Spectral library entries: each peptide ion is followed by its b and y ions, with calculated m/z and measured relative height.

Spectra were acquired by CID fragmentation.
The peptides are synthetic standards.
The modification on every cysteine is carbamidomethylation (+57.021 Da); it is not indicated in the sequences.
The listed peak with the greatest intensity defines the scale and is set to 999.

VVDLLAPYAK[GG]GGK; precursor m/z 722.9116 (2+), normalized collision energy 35
261.156 ... 20 = y3, 314.171 ... 90 = b3, 369.201 ... 10 = y6++, 417.727 ... 10 = y7++
427.255 ... 90 = b4, 453.246 ... 30 = y8++, 503.294 ... 40 = y4, 540.339 ... 170 = b5
566.330 ... 70 = y10++, 574.331 ... 40 = y5, 592.837 ... 40 = b10++, 611.376 ... 270 = b6
623.843 ... 110 = y11++, 673.377 ... 10 = y12++, 708.429 ... 10 = b7, 737.394 ... 20 = y6
834.447 ... 999 = y7, 905.484 ... 729 = y8, 942.529 ... 10 = b9, 1018.568 ... 180 = y9
1131.652 ... 20 = y10, 1184.667 ... 20 = b10, 1246.679 ... 30 = y11

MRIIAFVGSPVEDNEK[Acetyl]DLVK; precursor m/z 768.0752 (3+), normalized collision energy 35
246.181 ... 20 = y2, 359.265 ... 40 = y3, 401.233 ... 10 = b3, 416.249 ... 30 = b7++
444.760 ... 50 = b8++, 474.292 ... 180 = y4, 488.276 ... 80 = b9++, 501.759 ... 30 = y8++
514.317 ... 70 = b4, 536.802 ... 40 = b10++, 566.280 ... 70 = y9++, 585.354 ... 80 = b5
586.336 ... 100 = b11++, 644.398 ... 170 = y5, 650.858 ... 130 = b12++, 664.341 ... 759 = y11++
708.371 ... 200 = b13++, 732.423 ... 210 = b6, 736.367 ... 190 = y13++, 773.440 ... 30 = y6
785.902 ... 100 = y14++, 829.914 ... 160 = b15++, 831.491 ... 330 = b7, 859.436 ... 70 = y15++
887.483 ... 120 = y7, 888.512 ... 160 = b8, 894.954 ... 50 = y16++, 914.967 ... 170 = b16++
951.496 ... 20 = y17++, 972.480 ... 130 = b17++, 975.544 ... 609 = b9, 1002.510 ... 240 = y8
1029.022 ... 130 = b18++, 1078.556 ... 999 = b19++, 1131.553 ... 240 = y9, 1171.666 ... 80 = b11
1230.621 ... 70 = y10, 1300.708 ... 20 = b12, 1327.674 ... 170 = y11, 1415.735 ... 10 = b13
1471.728 ... 40 = y13

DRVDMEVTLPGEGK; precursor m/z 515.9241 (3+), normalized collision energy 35
147.113 ... 10 = y1, 186.106 ... 10 = b3++, 204.134 ... 20 = y2, 243.619 ... 20 = b4++
244.129 ... 80 = y5++, 272.135 ... 40 = b2, 300.671 ... 40 = y6++, 333.177 ... 20 = y3
351.195 ... 70 = y7++, 371.204 ... 50 = b3, 373.661 ... 50 = b6++, 390.198 ... 50 = y4
400.729 ... 110 = y8++, 423.195 ... 310 = b7++, 465.251 ... 250 = y9++, 473.719 ... 300 = b8++
486.231 ... 60 = b4, 487.251 ... 999 = y5, 530.261 ... 290 = b9++, 530.771 ... 240 = y10++
578.787 ... 30 = b10++, 588.284 ... 30 = y11++, 600.335 ... 180 = y6, 607.298 ... 30 = b11++
617.271 ... 60 = b5, 637.818 ... 30 = y12++, 671.819 ... 80 = b12++, 700.330 ... 90 = b13++
701.383 ... 290 = y7, 715.869 ... 20 = y13++, 746.314 ... 160 = b6, 800.451 ... 30 = y8
845.382 ... 80 = b7, 929.494 ... 30 = y9, 946.430 ... 60 = b8, 1059.514 ... 20 = b9

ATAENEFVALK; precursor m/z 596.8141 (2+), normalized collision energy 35
173.092 ... 50 = b2, 244.129 ... 70 = b3, 260.197 ... 110 = y2, 289.189 ... 30 = y5++
331.234 ... 420 = y3, 353.710 ... 30 = y6++, 373.172 ... 160 = b4, 410.732 ... 70 = y7++
430.302 ... 210 = y4, 475.253 ... 50 = y8++, 487.215 ... 140 = b5, 510.772 ... 999 = y9++
561.295 ... 490 = y10++, 577.371 ... 699 = y5, 616.257 ... 100 = b6, 706.413 ... 230 = y6
763.326 ... 100 = b7, 820.456 ... 739 = y7, 862.394 ... 200 = b8, 933.431 ... 150 = b9
949.499 ... 400 = y8, 1020.536 ... 899 = y9, 1046.515 ... 380 = b10

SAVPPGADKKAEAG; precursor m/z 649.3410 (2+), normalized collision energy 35
258.145 ... 10 = b3, 472.246 ... 20 = y10++, 511.785 ... 30 = b11++, 520.772 ... 999 = y11++
570.306 ... 40 = y12++, 576.306 ... 30 = b12++, 603.346 ... 30 = y6, 605.825 ... 20 = y13++
611.825 ... 20 = b13++, 943.484 ... 40 = y10, 1040.537 ... 70 = y11